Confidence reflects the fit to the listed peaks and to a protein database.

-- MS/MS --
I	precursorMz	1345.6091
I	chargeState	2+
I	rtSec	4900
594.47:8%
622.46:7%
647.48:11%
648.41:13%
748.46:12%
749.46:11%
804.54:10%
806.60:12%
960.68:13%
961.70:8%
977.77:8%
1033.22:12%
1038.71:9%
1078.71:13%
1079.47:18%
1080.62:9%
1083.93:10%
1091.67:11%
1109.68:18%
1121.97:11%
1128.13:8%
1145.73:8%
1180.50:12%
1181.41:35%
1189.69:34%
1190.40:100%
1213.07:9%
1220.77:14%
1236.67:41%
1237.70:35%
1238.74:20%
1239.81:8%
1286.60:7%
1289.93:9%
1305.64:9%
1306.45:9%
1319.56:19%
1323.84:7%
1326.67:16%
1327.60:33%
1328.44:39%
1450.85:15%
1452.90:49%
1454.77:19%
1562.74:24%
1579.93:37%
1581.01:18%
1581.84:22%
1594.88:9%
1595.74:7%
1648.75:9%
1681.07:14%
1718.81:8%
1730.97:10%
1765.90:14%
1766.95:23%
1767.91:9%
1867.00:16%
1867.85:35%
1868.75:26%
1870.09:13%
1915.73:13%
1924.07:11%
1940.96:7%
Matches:
* YFPDVTVTWEVDGTTQTTGIEN[Deamidated]SK with an M+1 precursor (85%)
Formula: C119H177N27O44
Explained intensity: 42%
Bonds covered: 10 of 23
Neutral mass: 2689.204 Da (M+1 peak)
Explained peaks:
648.41,y6
1079.47,y10
1180.50,y11
1237.70,y12
1766.95,y16
1867.85,y17
1190.40,y22²⁺
622.46,b5
1109.68,b9
1452.90,b12
1940.96,b17
960.68,y9-H2O
1181.41,y22-H2O²⁺
804.54,b7-H2O
1091.67,b9-H2O
1924.07,b17-NH3
594.47,a5
1220.77,b10-H2O or y12-NH3
1080.62,y10 13C
1767.91,y16 13C
1868.75,y17 13C

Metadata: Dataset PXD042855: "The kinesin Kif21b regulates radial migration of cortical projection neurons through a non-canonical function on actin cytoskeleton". Sample species: Mus musculus. Experimental condition: material: brain cortex; time: embryonic day 18. Digestion protease: trypsin. The peptide ions were fragmented by CID; the mass spectrometer was Orbitrap Exploris 480. Fragment tolerance: 0.5 m/z.